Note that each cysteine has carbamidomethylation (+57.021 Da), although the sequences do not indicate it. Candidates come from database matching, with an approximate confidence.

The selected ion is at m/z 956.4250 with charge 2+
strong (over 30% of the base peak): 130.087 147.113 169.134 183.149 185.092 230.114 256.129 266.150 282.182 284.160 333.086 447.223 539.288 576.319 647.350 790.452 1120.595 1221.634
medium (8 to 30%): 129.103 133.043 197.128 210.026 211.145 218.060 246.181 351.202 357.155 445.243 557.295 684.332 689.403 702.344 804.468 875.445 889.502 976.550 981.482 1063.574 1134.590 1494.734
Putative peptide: GCDEGLFEELDPAQFGK (strong, 90%)
Modified residues: only the fixed ones; Chemical formula: C83H122N20O30S; Monoisotopic mass: 1910.8356 Da; Precursor error: -0.1 ppm; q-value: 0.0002; Precursor neutral mass: 1910.835 Da; Order not fixed by the main ion series: G1-C2, E4-D11, P12-Q14, F15-G16
Peak labels:
147.113: y1+ +K
351.202: y3+ +FG
647.350: y6+ +PAQ
218.060: b2+ +GC
333.086: b3+ +D
129.103: y1-H2O+
130.087: y1-NH3+
447.223: int EGLF
133.043: imm. C(cam)

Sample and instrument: Proteolytic enzyme: trypsin. Spectrometer: Orbitrap Fusion. Peaks come from MaxQuant's processed lists, in which most multiply charged fragments are given as 1+.